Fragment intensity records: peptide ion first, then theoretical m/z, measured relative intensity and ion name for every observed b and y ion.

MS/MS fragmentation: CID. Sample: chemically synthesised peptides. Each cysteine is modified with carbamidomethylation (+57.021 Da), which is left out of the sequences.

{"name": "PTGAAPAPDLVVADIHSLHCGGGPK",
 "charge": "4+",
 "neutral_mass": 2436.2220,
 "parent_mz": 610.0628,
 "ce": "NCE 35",
 "ions": [[199.108,0.03,"b2"],[208.119,0.01,"y5^2"],[238.111,0.01,"y7^3"],[244.166,0.01,"y2"],[256.129,0.01,"b3"],[301.187,0.02,"y3"],[304.817,0.01,"y9^3"],[327.166,0.02,"b4"],[350.503,0.01,"y10^3"],[356.663,0.02,"y7^2"],[358.208,0.01,"y4"],[388.198,0.02,"y11^3"],[398.203,0.13,"b5"],[415.230,0.01,"y5"],[426.540,0.02,"y12^3"],[456.721,0.04,"y9^2"],[483.242,0.09,"y14^3"],[516.265,0.06,"y15^3"],[525.251,0.07,"y10^2"],[553.959,0.06,"y16^3"],[566.293,0.33,"b7"],[575.261,0.05,"y6"],[581.793,0.14,"y11^2"],[592.302,0.29,"y17^3"],[624.653,0.41,"y18^3"],[639.306,0.20,"y12^2"],[648.332,0.01,"y19^3"],[663.346,0.01,"b8"],[674.825,0.39,"y13^2"],[675.007,0.39,"b20^3"],[680.683,0.38,"y20^3"],[704.362,0.12,"y21^3"],[712.320,0.02,"y7"],[724.359,1.00,"y14^2"],[728.041,0.04,"y22^3"],[747.048,0.03,"y23^3"],[763.404,0.03,"b16^2"],[764.379,0.03,"b24^3"],[773.893,0.31,"y15^2"],[778.373,0.24,"b9"],[780.730,0.04,"y24^3"],[806.920,0.03,"b17^2"],[825.404,0.02,"y8"],[830.435,0.08,"y16^2"],[863.462,0.01,"b18^2"],[887.949,0.12,"y17^2"],[891.457,0.23,"b10"],[912.436,0.02,"y9"],[931.992,0.01,"b19^2"],[936.475,0.25,"y18^2"],[971.994,0.01,"y19^2"],[990.525,0.10,"b11"],[1012.007,0.01,"b20^2"],[1020.520,0.14,"y20^2"],[1040.518,0.01,"b21^2"],[1049.495,0.01,"y10"],[1089.594,0.01,"b12"],[1091.557,0.01,"y22^2"],[1120.068,0.01,"y23^2"],[1160.631,0.01,"b13"],[1170.592,0.01,"y24^2"],[1275.658,0.01,"b14"]]}

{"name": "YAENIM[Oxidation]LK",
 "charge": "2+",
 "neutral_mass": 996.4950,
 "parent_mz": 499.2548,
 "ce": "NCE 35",
 "ions": [[147.113,0.02,"y1"],[235.108,0.33,"b2"],[260.197,0.05,"y2"],[364.150,0.09,"b3"],[382.205,0.02,"y6^2"],[407.232,0.20,"y3"],[417.723,0.02,"y7^2"],[478.193,0.05,"b4"],[520.316,0.10,"y4"],[591.277,0.05,"b5"],[634.359,0.31,"y5"],[738.313,0.03,"b6"],[763.402,1.00,"y6"],[834.439,0.20,"y7"],[851.397,0.04,"b7"]]}

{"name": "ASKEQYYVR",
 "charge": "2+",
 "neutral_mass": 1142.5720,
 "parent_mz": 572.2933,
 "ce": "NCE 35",
 "ions": [[175.119,0.05,"y1"],[274.187,0.07,"y2"],[287.171,0.07,"b3"],[354.172,0.01,"b6^2"],[416.214,0.18,"b4"],[429.211,0.01,"y6^2"],[435.703,0.01,"b7^2"],[437.251,0.19,"y3"],[493.259,1.00,"y7^2"],[536.775,0.40,"y8^2"],[544.273,0.07,"b5"],[600.314,0.26,"y4"],[707.336,0.06,"b6"],[728.373,0.55,"y5"],[857.415,0.83,"y6"],[870.399,0.04,"b7"],[969.468,0.09,"b8"],[985.510,0.05,"y7"],[1072.542,0.01,"y8"]]}

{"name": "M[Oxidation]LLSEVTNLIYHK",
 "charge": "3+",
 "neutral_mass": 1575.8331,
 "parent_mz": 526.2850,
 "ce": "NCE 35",
 "ions": [[224.121,0.01,"y3^2"],[261.127,0.11,"b2"],[280.663,0.01,"y4^2"],[284.172,0.02,"y2"],[337.205,0.02,"y5^2"],[374.211,0.15,"b3"],[394.227,0.03,"y6^2"],[444.751,0.08,"y7^2"],[447.235,0.09,"y3"],[461.243,0.02,"b4"],[494.285,0.18,"y8^2"],[558.806,0.08,"y9^2"],[560.319,0.12,"y4"],[590.285,0.02,"b5"],[602.322,0.59,"y10^2"],[658.864,1.00,"y11^2"],[673.403,0.04,"y5"],[689.354,0.09,"b6"],[715.406,0.18,"y12^2"],[715.871,0.18,"b12^2"],[787.446,0.04,"y6"],[790.401,0.01,"b7"],[888.494,0.02,"y7"],[904.444,0.03,"b8"],[987.562,0.01,"y8"],[1017.529,0.02,"b9"],[1116.605,0.01,"y9"],[1130.613,0.01,"b10"],[1203.637,0.01,"y10"],[1293.676,0.01,"b11"]]}

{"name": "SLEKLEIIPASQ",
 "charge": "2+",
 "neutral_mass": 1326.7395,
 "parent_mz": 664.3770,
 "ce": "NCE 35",
 "ions": [[201.123,0.01,"b2"],[234.108,0.08,"y2"],[305.146,0.01,"y3"],[330.166,0.01,"b3"],[402.198,0.91,"y4"],[407.239,0.01,"b7^2"],[458.261,0.01,"b4"],[512.308,0.01,"b9^2"],[515.282,0.26,"y5"],[547.826,0.01,"b10^2"],[564.319,0.01,"y10^2"],[571.345,0.02,"b5"],[591.342,0.02,"b11^2"],[620.861,0.01,"y11^2"],[628.366,0.04,"y6"],[700.388,0.04,"b6"],[757.409,0.02,"y7"],[813.472,0.23,"b7"],[870.493,0.01,"y8"],[926.556,1.00,"b8"],[998.588,0.01,"y9"],[1023.608,0.01,"b9"],[1094.646,0.04,"b10"],[1127.631,0.01,"y10"],[1181.678,0.03,"b11"]]}

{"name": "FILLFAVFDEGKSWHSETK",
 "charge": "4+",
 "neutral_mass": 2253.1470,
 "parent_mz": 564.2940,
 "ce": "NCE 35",
 "ions": [[189.105,0.01,"y3^2"],[201.103,0.02,"y5^3"],[232.621,0.01,"y4^2"],[248.160,0.12,"y2"],[261.160,0.58,"b2"],[263.129,0.02,"y6^3"],[292.140,0.01,"y7^3"],[301.151,0.02,"y5^2"],[374.244,0.20,"b3"],[377.203,0.01,"y3"],[394.190,0.01,"y6^2"],[396.860,0.01,"y10^3"],[435.202,0.06,"y11^3"],[437.706,0.02,"y7^2"],[464.235,0.05,"y4"],[484.225,0.20,"y12^3"],[487.328,0.10,"b4"],[501.754,0.04,"y8^2"],[517.248,0.12,"y13^3"],[530.265,0.07,"y9^2"],[589.949,0.67,"y15^3"],[594.786,0.08,"y10^2"],[601.294,0.02,"y5"],[626.658,0.01,"b16^3"],[634.396,0.04,"b5"],[652.299,0.15,"y11^2"],[669.672,0.11,"b17^3"],[703.033,0.23,"y18^3"],[703.354,0.23,"b18^3"],[705.433,0.07,"b6"],[725.833,0.41,"y12^2"],[734.398,0.01,"b13^2"],[775.368,0.23,"y13^2"],[787.373,0.01,"y6"],[804.502,0.04,"b7"],[827.437,0.01,"b14^2"],[874.405,0.23,"y7"],[884.420,1.00,"y15^2"],[939.483,0.01,"b16^2"],[951.570,0.01,"b8"],[997.505,0.02,"y17^2"],[1054.047,0.01,"y18^2"],[1059.522,0.01,"y9"],[1066.597,0.01,"b9"],[1188.564,0.01,"y10"],[1303.591,0.01,"y11"]]}